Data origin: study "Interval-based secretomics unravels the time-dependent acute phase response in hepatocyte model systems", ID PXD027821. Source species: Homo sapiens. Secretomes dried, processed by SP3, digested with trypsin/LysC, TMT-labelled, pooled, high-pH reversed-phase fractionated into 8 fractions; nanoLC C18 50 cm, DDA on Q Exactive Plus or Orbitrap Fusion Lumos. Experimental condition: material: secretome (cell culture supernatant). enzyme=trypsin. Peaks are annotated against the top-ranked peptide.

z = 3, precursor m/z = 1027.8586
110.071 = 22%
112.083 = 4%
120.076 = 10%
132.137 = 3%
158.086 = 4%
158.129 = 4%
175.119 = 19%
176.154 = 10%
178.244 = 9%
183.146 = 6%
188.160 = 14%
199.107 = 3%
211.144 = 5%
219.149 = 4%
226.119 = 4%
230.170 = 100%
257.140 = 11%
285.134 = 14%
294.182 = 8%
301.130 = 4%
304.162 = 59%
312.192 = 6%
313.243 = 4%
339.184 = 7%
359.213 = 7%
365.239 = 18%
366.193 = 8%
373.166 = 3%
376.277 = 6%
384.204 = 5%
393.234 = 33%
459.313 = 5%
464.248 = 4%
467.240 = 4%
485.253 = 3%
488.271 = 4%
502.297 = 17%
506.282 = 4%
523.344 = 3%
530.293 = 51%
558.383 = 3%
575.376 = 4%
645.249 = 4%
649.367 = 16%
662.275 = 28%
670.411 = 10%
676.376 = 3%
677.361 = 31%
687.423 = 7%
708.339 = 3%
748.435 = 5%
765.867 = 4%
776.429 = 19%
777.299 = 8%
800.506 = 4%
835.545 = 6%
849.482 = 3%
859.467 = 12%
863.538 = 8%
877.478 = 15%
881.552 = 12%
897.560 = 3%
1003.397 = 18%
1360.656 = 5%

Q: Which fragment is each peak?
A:
- y(1), 175.119
- y(2), 304.162
- y(5), 662.275
- y(6), 777.299
- y(8), 1003.397
- y(9), 1360.656
- b(1), 393.234
- b(2), 530.293
- b(3), 677.361
- b(3)^2+, 339.184
- b(4), 776.429
- b(5), 877.478
- y(5)-NH3, 645.249
- b(5)-H2O, 859.467
- a(1), 365.239
- a(2), 502.297
- a(3), 649.367
- a(4), 748.435
- a(5), 849.482
- TP internal, 199.107
- PL internal, 211.144
- HF-CO internal, 257.140
- HF internal, 285.134
- TPL-H2O internal, 294.182
- TPL internal, 312.192
- HFV internal, 384.204
- TK(+229.16) internal, 459.313
- HFVT internal, 485.253
- VTK(+229.16) internal, 558.383
- immonium H, 110.071
- whole tag, 230.170

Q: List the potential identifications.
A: (+229.16)-YHFVTPLTSM(+15.99)VVTK(+229.16)PEDNEDER
Confidence: confident, 99%

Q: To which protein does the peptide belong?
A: Inter-alpha-trypsin inhibitor heavy chain H3 (ITIH3, Q06033), residues 592 to 613.